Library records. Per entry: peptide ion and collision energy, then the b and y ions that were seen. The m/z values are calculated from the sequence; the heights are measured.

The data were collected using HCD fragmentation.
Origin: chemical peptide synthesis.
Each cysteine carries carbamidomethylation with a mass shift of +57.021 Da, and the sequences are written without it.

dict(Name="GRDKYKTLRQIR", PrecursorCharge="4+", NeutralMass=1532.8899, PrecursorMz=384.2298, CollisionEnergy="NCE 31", mz=[457.80, 393.75, 539.33, 329.16, 457.25, 402.59, 175.12, 310.66, 343.23, 374.71, 359.89, 214.13, 416.26, 620.32, 288.20, 373.55], intensity=[9999, 9101, 4299, 3100, 3000, 1400, 1300, 1200, 1000, 900, 800, 600, 500, 500, 400, 400], label=["y7++", "y6++", "y8++", "b3", "b4", "y9+++", "y1", "b5++", "y5++", "b6++", "y8+++", "b2", "y3", "b5", "y2", "b9+++"])

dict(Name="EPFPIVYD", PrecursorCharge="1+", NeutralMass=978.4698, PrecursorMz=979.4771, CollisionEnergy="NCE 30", mz=[606.31, 471.22, 683.38, 584.31, 396.18, 227.10, 297.11, 374.17, 753.38, 846.44], intensity=[9999, 3000, 2800, 2500, 2400, 2300, 1700, 1300, 1100, 900], label=["y5", "b4", "b6", "b5", "y3", "b2", "y2", "b3", "y6", "b7"])

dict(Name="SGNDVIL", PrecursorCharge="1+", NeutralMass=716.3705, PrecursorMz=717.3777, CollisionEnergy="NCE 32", mz=[374.13, 473.20, 259.10, 586.28, 245.19, 145.06], intensity=[9999, 4199, 1500, 700, 500, 400], label=["b4", "b5", "b3", "b6", "y2", "b2"])

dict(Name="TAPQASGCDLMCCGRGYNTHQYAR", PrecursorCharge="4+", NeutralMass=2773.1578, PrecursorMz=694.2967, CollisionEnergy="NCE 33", mz=[887.37, 821.85, 1001.44, 943.91, 537.28, 1109.95, 741.84, 1153.47, 175.12, 674.34, 173.09, 409.22, 740.30, 1188.99, 769.32, 661.82, 1081.44, 721.30, 792.99, 889.43, 337.67, 548.24, 629.61, 775.38, 667.95, 591.92, 1109.51, 388.20, 246.16, 445.22, 1253.02], intensity=[9999, 9799, 4899, 3899, 3798, 2900, 2400, 2400, 1899, 1800, 1700, 1600, 1600, 1600, 1500, 1300, 1200, 1100, 1100, 1000, 900, 900, 900, 800, 700, 600, 600, 500, 400, 400, 400], label=["y14++", "y13++", "b10", "y15++", "y4", "y18++", "y12++", "y19++", "y1", "y5", "b2", "y3", "y18+++", "y20++", "y19+++", "y11++", "y17++", "y17+++", "y20+++", "y7", "y5++", "y13+++", "y15+++", "y6", "y16+++", "y14+++", "y9", "y6++", "y2", "y7++", "y21++"])

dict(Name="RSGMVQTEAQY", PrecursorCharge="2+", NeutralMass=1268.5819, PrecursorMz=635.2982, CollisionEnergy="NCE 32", mz=[889.42, 960.46, 659.33, 531.27, 760.38, 182.08, 1088.52, 432.20, 310.14, 330.17, 380.69, 381.18, 445.21, 480.73, 266.14], intensity=[9999, 5698, 5600, 3601, 3000, 2600, 2500, 1700, 1300, 800, 800, 500, 500, 400, 200], label=["b8", "b9", "b6", "b5", "b7", "y1", "b10", "b4", "y2", "b6++", "b7++", "y3", "b8++", "b9++", "b5++"])

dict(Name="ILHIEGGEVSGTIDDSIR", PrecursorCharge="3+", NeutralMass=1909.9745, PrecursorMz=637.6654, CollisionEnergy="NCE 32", mz=[605.29, 849.45, 718.37, 963.47, 876.44, 490.26, 364.23, 948.51, 375.24, 819.42, 720.40, 477.32, 175.12, 606.36, 425.23, 518.28, 663.38, 359.69, 1035.55, 1092.57, 1193.62, 1062.54, 288.20, 227.18, 474.76], intensity=[9999, 9901, 5400, 4899, 4699, 3000, 2900, 2800, 2199, 2099, 1700, 1600, 1100, 1000, 700, 700, 600, 500, 500, 500, 400, 300, 200, 100, 100], label=["y5", "b8", "y6", "y9", "y8", "y4", "b3", "b9", "y3", "y7", "b7", "b4", "y1", "b5", "b8++", "b10++", "b6", "y6++", "b10", "b11", "b12", "y10", "y2", "b2", "b9++"])